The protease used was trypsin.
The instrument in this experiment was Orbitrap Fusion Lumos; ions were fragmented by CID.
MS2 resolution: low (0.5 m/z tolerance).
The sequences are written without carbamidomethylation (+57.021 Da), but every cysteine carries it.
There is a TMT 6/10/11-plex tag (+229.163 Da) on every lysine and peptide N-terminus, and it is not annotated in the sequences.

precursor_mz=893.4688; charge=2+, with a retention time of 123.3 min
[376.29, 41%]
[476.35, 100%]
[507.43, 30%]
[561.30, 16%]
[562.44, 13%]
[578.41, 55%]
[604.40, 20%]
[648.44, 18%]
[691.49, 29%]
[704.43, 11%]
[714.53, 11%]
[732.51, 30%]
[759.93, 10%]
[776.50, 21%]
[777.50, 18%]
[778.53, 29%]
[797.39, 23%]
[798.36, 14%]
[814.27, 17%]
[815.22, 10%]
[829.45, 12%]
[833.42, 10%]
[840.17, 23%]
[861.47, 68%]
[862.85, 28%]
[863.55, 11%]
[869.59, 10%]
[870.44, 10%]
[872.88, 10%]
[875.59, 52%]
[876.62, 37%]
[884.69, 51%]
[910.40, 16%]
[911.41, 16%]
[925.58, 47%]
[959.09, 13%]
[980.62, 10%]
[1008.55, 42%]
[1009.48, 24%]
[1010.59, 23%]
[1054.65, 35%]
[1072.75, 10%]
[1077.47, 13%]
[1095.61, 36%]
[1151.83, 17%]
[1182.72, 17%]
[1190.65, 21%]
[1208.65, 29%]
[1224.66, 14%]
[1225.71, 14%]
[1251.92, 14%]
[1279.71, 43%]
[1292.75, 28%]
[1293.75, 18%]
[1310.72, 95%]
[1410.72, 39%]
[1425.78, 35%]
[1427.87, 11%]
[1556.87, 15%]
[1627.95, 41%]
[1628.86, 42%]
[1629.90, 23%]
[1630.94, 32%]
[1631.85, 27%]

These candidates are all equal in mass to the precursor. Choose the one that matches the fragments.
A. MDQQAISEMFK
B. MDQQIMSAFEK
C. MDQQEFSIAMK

Best fit: C

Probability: 99%
Interpreted peaks: y1 = 376.29, b2 = 476.35, y2 = 507.43, y3-NH3 = 561.30, y3 = 578.41, b3 = 604.40, y4 = 691.49, a4 = 704.43, b4-H2O = 714.53, b4 = 732.51, y5 = 778.53, a5 = 833.42, b5 = 861.47, p-H2O^2 = 884.69, y6 = 925.58, b6 = 1008.55, b6 iso1 = 1009.48, y7 = 1054.65, b7-H2O = 1077.47, b7 = 1095.61, y8 = 1182.72, b8-H2O = 1190.65, b8 = 1208.65, b9 = 1279.71, y9-H2O = 1292.75, y9 = 1310.72, b10 = 1410.72, y10 = 1425.78